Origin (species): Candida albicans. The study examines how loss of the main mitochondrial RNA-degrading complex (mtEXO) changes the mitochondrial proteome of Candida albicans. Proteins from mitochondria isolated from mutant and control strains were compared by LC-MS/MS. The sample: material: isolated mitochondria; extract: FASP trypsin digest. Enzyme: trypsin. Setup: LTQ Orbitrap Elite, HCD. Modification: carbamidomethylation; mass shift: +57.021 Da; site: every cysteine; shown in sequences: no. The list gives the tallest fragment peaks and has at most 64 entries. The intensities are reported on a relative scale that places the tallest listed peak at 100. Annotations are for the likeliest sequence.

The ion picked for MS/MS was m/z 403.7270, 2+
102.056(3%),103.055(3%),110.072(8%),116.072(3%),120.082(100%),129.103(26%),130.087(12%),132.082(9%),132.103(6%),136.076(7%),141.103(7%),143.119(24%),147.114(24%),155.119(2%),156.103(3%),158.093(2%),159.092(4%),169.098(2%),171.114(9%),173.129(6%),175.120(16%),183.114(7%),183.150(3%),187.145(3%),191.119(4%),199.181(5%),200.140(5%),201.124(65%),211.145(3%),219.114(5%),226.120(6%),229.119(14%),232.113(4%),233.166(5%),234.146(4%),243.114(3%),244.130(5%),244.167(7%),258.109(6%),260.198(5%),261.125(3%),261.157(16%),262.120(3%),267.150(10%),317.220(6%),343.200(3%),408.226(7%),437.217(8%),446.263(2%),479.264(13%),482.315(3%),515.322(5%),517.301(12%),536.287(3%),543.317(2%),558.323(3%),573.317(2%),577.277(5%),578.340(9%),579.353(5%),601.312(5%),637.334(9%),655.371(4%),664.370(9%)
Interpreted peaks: 147.114: y1, 261.157: y2, 408.226: y3, 479.264: y4, 229.119: b2, 129.103: y1-H2O, 130.087: y1-NH3, 244.130: y2-NH3, 201.124: a2, 143.119: internal VA-CO, 171.114: internal VA, 191.119: internal AF-CO, 219.114: internal AF, 262.120: internal FN, 120.082: immonium F
Best candidate: DLVAFNK (confidence 0.99)
Formula: C37H59N9O11; Calculated monoisotopic mass: 805.4334 Da; Bonds covered: 5 of 6; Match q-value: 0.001; Residues whose order the peaks leave open: D1-L2